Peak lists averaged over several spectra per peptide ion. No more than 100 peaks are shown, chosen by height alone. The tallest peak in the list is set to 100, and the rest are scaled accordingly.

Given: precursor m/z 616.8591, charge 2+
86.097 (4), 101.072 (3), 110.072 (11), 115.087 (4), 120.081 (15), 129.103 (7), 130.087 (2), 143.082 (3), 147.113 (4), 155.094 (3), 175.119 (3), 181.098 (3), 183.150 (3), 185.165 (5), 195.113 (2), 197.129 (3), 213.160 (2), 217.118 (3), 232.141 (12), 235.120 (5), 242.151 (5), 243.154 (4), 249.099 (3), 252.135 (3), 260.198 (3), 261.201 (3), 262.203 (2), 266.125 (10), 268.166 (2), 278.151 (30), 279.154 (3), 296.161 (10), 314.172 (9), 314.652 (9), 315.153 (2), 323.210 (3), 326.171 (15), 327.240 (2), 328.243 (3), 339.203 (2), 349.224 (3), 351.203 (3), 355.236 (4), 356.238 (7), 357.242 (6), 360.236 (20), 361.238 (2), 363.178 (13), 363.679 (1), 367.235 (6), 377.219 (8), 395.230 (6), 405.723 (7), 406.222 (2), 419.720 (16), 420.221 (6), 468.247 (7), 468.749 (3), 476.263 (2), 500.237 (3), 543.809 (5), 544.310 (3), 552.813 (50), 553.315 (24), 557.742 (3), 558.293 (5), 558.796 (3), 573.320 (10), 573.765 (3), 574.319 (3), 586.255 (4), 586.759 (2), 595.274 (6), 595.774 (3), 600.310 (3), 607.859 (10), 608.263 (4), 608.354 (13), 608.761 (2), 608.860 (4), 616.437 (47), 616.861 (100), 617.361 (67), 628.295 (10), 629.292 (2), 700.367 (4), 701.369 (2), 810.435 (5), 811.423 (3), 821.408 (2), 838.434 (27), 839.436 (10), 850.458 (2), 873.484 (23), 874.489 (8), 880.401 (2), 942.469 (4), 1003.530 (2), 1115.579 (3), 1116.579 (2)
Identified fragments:
y1 +K 147.113
b2 +VI 213.160
b7 873.484
b9^2 +GR 543.809
y1-H2O 129.103
y1-NH3 130.087
y6-NH3 700.367
y8-NH3 1003.530
a2 185.165
precursor-H2O^2 607.859
precursor^2 616.861
imm. L/I 86.097
imm. F 120.081
b9^2+i 544.310
precursor-H2O^2+i 608.354
precursor-H2O^2+2i 608.860
precursor^2+i 617.361
y6-NH3+i 701.369
b7+i 874.489
Rank 1: VIFREIDGRK - 0.99
Share of listed intensity explained: 34%
Backbone bonds with an ion: 3 of 9
Protein: Large ribosomal subunit assembly factor BipA (bipA, P0DTT0)
Protein positions: 387-396

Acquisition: Species sampled: Escherichia coli. Fragmentation was done with HCD.